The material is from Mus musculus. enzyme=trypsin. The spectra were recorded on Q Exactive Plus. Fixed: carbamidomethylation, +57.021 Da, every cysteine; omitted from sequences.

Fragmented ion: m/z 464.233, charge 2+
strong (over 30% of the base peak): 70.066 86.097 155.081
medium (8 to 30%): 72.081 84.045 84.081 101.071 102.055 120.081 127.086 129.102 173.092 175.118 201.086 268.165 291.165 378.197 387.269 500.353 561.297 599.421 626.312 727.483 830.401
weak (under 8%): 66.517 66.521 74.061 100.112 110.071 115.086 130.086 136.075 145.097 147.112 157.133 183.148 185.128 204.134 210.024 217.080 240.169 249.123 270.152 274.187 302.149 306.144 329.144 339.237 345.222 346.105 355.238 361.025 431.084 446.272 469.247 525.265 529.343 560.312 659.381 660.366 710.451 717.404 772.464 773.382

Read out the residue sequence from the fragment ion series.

Converting the precursor at m/z 464.233 (2+) to neutral mass gives 926.451 Da.

y ladder as read from the C-terminus, with water plus a proton (19.018) as the base:
y1 147.112: +128.094 = K
y2 204.134: +57.022 = G
y3 291.165: +87.031 = S
y4 378.197: +87.032 = S
y5 525.265: +147.068 = F
y6 626.312: +101.047 = T
y7 773.382: +147.070 = F
y8 830.401: +57.019 = G
Step from the last y ion to MH+: 97.06 = P

Starting from a proton (1.007), the b series reads from the N-terminus:
b2 155.081: +154.074 = a gap that could be G + P
b3 302.149: +147.068 = F

The match is the peptide PGFTFSSGK. Its calculated mass is 926.450 Da.

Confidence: 0.99
Peaks accounted for: y1 = 147.112, y2 = 204.134, y3 = 291.165, y4 = 378.197, y5 = 525.265, y6 = 626.312, y7 = 773.382, y8 = 830.401, b2 = 155.081, b3 = 302.149, y1-H2O = 129.102, y1-NH3 = 130.086, a2 = 127.086, internal FT = 249.123, internal GFT = 306.144, immonium P = 70.066, immonium T = 74.061, immonium K-NH3 = 84.081, immonium F = 120.081